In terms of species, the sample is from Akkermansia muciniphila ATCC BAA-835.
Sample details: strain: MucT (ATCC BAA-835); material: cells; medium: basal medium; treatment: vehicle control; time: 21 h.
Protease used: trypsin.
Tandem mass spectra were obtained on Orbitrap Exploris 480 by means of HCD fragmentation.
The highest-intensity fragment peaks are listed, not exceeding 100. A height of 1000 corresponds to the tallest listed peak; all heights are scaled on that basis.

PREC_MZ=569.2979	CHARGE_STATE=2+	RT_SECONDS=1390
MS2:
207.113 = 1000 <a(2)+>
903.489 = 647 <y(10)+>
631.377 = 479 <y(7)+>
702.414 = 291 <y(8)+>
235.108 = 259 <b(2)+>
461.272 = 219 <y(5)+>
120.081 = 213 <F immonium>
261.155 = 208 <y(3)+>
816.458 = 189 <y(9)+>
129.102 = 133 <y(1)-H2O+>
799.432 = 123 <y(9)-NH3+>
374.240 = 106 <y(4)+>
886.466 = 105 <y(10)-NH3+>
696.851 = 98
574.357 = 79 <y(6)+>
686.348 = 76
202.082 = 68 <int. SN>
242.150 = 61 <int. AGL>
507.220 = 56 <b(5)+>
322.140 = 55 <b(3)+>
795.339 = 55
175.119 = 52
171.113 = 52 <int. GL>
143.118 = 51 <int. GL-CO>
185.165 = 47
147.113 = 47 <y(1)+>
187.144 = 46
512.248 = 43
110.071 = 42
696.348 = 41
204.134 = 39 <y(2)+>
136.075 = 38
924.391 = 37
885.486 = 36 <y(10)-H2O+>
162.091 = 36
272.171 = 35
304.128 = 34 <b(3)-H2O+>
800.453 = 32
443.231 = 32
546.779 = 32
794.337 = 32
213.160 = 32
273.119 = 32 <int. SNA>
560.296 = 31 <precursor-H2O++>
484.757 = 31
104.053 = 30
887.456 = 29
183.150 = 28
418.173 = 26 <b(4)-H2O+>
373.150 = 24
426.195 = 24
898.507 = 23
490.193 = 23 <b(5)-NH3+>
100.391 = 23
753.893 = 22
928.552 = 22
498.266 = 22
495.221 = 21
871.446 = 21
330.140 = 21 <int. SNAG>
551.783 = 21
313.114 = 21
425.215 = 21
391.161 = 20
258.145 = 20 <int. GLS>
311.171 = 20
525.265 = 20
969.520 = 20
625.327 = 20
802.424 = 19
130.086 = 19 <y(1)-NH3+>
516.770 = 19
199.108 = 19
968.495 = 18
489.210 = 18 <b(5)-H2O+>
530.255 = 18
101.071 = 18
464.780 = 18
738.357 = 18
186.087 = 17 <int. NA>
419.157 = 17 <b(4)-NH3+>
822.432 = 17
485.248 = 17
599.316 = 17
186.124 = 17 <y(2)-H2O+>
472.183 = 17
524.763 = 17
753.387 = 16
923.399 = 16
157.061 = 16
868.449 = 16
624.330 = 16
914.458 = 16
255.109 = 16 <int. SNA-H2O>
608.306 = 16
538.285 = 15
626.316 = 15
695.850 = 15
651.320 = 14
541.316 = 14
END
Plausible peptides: {"SFSNAGLSIGGK": "very strong, 99%"}
Elemental formula: C49H80N14O17; Theoretical neutral mass: 1136.5826 Da; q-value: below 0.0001; Protein: Alpha-1,3-galactosidase B (glaB, B2UNU8)